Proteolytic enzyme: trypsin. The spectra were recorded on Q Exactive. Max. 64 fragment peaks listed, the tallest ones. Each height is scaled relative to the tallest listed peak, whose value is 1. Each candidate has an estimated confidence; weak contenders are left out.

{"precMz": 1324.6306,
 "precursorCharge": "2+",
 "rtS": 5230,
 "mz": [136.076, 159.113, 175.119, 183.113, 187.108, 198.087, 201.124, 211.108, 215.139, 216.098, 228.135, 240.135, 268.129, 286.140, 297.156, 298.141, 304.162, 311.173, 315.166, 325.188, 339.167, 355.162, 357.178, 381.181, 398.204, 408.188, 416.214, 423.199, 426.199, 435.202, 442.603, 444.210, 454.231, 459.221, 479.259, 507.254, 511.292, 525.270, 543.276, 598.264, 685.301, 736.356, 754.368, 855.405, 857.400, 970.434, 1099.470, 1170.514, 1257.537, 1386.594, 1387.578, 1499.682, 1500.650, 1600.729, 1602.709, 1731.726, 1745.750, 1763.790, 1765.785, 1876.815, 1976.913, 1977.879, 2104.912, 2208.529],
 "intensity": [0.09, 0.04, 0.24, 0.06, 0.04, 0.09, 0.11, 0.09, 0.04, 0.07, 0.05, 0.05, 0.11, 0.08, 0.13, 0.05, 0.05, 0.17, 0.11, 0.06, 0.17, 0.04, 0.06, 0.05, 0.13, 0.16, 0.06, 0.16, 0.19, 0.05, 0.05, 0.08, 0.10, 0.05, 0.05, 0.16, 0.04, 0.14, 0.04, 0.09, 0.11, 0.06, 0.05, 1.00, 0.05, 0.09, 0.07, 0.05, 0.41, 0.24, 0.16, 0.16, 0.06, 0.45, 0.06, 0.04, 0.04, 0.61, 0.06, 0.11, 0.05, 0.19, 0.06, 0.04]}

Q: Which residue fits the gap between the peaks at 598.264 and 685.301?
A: The difference is 87.037, which corresponds to serine (S), residue mass 87.032.

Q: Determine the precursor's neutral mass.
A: Evaluating 2 × (m/z − 1.00728) gives 2647.247 Da.

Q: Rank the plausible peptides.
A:
1. EVGASVQTIYTIESAEDGLSYMER (99%)

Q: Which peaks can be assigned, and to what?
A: imm. Y 136.076; int SV-CO 159.113; y1 175.119; int SV 187.108; int GAS-H2O 198.087; a2 201.124; b2-H2O 211.108; int TI 215.139; int GAS 216.098; int VQ 228.135; b3-H2O 268.129; b3 286.140; int SVQ-H2O 297.156; y2 304.162; int SVQ 315.166; b4-H2O 339.167; b4 357.178; a5 416.214; b5-H2O 426.199; y3 435.202; b5 444.210; b6-H2O 525.270; b6 543.276; y4 598.264; y5 685.301; b8-H2O 754.368; y7 855.405; y8 970.434; y9 1099.470; y10 1170.514; y11 1257.537; y12 1386.594; y13 1499.682; y14 1600.729; y15-H2O 1745.750; y15 1763.790

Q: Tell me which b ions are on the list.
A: b3, b4, b5 and b6.

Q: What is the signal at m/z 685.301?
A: m/z 685.301 = y5; the last 5 residues (SYMER), charge 1+.

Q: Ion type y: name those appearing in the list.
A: y1, y2, y3, y4, y5, y7, y8, y9, y10, y11, y12, y13, y14 and y15.

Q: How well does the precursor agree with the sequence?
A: The m/z calculates to 1324.6234, so the error is +5.4 ppm.